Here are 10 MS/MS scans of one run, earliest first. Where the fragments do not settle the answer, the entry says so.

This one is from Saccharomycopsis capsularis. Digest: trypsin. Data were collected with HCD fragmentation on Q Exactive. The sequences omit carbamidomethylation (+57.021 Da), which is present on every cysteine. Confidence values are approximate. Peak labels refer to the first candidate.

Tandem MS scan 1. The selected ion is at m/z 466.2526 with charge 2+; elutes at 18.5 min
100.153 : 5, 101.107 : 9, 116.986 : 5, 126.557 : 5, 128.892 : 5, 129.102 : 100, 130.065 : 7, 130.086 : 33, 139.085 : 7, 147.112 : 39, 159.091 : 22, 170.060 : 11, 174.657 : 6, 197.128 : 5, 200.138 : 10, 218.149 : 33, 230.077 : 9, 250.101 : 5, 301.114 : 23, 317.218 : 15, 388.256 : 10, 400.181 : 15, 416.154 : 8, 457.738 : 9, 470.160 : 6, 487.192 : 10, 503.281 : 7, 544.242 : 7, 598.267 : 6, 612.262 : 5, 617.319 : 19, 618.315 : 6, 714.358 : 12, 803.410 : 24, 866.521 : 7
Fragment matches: -
Likeliest peptide: unknown

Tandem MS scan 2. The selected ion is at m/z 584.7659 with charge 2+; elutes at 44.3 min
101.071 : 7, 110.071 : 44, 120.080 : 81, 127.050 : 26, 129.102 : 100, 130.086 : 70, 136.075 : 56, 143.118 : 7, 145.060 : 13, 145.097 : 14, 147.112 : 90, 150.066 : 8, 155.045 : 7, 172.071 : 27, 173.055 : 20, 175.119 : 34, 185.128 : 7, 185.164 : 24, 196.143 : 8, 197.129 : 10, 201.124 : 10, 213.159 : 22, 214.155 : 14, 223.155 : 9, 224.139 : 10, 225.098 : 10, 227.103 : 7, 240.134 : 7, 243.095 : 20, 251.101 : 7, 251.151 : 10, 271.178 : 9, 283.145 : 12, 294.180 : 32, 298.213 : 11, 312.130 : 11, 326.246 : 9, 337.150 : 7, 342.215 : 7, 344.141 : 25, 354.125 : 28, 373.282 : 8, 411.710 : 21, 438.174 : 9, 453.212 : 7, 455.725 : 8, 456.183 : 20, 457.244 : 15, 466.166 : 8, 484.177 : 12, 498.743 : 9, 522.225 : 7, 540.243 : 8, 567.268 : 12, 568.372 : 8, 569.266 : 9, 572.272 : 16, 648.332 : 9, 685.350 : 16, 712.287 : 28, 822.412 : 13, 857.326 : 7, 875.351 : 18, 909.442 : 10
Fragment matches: -
Likeliest peptide: not identified

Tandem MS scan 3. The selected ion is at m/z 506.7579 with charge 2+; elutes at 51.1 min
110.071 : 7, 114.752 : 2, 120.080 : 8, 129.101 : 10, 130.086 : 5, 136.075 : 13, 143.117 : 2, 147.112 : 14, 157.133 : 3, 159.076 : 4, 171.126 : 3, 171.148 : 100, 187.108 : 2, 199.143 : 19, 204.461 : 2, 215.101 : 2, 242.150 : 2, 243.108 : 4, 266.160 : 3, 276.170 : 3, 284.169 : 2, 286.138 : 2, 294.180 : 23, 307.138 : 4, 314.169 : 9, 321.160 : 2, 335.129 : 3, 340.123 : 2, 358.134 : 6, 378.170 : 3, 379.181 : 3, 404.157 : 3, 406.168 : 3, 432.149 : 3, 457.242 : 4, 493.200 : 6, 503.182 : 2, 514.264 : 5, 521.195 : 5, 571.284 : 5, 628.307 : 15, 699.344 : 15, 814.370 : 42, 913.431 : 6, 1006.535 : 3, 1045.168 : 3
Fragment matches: 120.080 is imm(F), 129.101 is y_1-H2O, 130.086 is y_1-NH3, 136.075 is imm(Y), 147.112 is y_1, 276.170 is y_2-H2O, 294.180 is y_2, 314.169 is b_3, 406.168 is internal QNY, 457.242 is y_3, 571.284 is y_4, 699.344 is y_5
Likeliest peptide: AEIQNYFK (high)

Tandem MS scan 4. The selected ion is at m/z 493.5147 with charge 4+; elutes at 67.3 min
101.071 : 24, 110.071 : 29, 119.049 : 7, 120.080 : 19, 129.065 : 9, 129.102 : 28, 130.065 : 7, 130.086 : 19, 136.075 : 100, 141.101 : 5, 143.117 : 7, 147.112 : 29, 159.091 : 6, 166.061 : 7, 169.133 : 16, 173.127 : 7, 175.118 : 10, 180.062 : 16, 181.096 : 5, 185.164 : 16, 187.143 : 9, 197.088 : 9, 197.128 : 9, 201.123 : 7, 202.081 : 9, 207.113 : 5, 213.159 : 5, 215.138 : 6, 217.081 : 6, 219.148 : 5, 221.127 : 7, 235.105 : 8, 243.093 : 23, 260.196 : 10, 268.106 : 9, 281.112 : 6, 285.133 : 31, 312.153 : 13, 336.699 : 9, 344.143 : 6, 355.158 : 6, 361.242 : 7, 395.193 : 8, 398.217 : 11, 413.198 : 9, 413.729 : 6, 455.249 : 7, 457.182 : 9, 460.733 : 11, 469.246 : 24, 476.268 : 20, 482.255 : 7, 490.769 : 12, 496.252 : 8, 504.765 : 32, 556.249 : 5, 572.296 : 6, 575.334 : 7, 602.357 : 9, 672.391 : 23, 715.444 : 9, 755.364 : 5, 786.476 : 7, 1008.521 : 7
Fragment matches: -
Likeliest peptide: none found

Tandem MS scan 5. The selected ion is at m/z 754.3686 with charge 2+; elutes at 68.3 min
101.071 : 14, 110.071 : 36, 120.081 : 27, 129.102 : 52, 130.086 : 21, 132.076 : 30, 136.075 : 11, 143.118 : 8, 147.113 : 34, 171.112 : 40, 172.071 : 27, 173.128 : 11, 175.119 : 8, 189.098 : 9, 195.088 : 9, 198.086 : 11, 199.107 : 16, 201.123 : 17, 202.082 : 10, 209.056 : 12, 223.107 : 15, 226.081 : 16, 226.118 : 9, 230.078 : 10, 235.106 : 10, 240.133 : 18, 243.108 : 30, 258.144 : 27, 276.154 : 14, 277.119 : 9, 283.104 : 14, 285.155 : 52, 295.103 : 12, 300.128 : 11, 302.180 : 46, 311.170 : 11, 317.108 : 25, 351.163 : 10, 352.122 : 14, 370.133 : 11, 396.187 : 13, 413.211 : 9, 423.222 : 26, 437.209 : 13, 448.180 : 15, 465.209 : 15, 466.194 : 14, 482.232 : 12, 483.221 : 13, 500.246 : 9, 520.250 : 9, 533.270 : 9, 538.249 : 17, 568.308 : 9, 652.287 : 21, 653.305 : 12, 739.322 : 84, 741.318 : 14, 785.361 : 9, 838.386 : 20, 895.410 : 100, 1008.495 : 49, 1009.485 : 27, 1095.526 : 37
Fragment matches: -
Likeliest peptide: none found

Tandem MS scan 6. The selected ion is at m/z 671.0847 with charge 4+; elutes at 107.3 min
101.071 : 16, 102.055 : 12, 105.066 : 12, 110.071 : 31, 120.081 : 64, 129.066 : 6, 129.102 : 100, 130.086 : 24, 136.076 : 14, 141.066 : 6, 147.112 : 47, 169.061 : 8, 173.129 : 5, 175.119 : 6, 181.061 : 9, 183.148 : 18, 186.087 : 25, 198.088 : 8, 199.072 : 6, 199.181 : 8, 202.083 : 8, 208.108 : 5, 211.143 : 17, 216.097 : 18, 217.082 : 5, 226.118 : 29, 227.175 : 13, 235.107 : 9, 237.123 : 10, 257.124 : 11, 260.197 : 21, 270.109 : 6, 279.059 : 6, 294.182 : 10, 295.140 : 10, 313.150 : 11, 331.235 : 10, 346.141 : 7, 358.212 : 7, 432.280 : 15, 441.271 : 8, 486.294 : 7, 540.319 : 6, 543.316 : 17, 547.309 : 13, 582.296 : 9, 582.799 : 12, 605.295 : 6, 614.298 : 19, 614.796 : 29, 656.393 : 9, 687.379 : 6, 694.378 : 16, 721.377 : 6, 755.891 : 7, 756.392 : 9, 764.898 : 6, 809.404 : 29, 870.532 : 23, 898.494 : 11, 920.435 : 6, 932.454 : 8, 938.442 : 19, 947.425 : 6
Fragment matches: -
Likeliest peptide: none found

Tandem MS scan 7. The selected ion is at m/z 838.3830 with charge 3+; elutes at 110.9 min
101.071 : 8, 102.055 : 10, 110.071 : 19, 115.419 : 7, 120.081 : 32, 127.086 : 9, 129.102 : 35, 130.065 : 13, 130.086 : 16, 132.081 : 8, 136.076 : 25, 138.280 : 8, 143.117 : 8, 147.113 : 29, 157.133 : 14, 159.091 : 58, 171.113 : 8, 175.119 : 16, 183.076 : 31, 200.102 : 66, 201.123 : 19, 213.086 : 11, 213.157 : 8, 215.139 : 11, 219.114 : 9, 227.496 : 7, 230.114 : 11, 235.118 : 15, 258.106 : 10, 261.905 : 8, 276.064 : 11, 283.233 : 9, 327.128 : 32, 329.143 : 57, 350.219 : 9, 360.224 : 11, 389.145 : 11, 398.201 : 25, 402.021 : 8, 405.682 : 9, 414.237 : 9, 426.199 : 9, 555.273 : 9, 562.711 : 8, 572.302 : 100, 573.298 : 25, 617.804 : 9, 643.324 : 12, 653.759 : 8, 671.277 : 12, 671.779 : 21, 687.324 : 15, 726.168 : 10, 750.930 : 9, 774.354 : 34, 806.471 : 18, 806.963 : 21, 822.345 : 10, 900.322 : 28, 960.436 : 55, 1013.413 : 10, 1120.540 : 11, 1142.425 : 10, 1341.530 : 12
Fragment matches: 101.071 is imm(Q), 102.055 is imm(E), 110.071 is imm(H), 120.081 is imm(F), 129.102 is y_1-H2O, 130.086 is y_1-NH3, 147.113 is y_1, 159.091 is imm(W), 183.076 is b_2-NH3, 200.102 is b_2, 213.086 is internal DP, 213.157 is internal LV, 230.114 is internal QE-CO, 235.118 is internal PH, 258.106 is internal QE, 276.064 is internal CD, 327.128 is internal PDN, 329.143 is b_3, 360.224 is y_3, 389.145 is internal CDL, 426.199 is internal PDNV, 555.273 is y_5-NH3, 572.302 is y_5, 671.277 is b_12^2+, 687.324 is y_6, 774.354 is y_7, 960.436 is y_8, 1341.530 is b_12
Likeliest peptide: AQEIPHEGGFCDLVWSDPDNVK (high)

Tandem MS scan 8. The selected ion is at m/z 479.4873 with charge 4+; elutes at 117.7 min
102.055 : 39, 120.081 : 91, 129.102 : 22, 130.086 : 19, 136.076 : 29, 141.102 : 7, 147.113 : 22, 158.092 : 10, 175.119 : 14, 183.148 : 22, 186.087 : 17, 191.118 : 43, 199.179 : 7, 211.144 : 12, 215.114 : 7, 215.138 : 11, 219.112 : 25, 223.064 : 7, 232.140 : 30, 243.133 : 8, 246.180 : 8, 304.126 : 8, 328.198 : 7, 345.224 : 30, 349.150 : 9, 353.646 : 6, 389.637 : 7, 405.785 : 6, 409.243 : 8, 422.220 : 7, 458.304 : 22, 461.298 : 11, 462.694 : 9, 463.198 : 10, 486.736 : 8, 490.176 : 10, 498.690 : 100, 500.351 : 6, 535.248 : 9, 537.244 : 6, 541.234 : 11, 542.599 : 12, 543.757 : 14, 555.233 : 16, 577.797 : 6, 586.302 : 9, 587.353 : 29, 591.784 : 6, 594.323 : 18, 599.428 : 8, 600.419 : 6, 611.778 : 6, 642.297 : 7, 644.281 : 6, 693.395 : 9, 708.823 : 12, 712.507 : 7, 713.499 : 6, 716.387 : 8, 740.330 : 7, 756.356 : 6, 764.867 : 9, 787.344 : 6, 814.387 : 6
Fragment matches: -
Likeliest peptide: none found

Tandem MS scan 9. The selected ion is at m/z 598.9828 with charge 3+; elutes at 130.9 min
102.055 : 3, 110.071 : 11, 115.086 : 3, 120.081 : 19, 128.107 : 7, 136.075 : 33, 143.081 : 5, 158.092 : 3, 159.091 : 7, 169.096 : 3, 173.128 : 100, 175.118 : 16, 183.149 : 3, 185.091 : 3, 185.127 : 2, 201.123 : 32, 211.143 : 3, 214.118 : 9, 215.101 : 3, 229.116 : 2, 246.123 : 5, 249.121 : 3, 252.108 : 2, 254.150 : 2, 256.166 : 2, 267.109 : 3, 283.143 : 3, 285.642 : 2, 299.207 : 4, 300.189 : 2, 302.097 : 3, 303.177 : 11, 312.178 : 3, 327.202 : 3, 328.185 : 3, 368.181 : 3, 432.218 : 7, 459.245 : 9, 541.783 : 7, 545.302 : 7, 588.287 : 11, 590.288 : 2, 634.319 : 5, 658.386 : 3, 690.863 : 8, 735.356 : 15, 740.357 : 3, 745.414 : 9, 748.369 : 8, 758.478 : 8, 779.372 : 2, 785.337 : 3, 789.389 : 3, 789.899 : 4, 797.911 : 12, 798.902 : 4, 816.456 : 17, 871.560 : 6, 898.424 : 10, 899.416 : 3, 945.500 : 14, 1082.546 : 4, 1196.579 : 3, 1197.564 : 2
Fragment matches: -
Likeliest peptide: unassigned

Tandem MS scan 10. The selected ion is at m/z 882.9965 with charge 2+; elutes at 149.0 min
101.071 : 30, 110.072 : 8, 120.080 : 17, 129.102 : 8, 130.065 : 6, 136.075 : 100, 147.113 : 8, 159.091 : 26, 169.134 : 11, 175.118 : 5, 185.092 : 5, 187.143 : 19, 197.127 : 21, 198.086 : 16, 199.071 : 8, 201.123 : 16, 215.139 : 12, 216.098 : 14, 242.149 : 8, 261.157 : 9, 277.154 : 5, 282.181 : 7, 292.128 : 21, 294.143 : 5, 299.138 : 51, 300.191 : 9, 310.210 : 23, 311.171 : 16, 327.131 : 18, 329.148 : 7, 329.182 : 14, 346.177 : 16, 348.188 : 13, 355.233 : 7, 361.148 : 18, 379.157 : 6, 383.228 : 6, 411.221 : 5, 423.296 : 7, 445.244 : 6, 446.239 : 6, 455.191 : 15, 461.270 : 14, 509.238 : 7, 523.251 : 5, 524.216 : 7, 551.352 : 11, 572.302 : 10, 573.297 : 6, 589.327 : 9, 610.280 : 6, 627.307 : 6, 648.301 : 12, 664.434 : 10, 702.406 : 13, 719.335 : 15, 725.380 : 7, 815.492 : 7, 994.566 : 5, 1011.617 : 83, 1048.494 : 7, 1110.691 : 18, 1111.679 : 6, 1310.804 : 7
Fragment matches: -
Likeliest peptide: no peptide assigned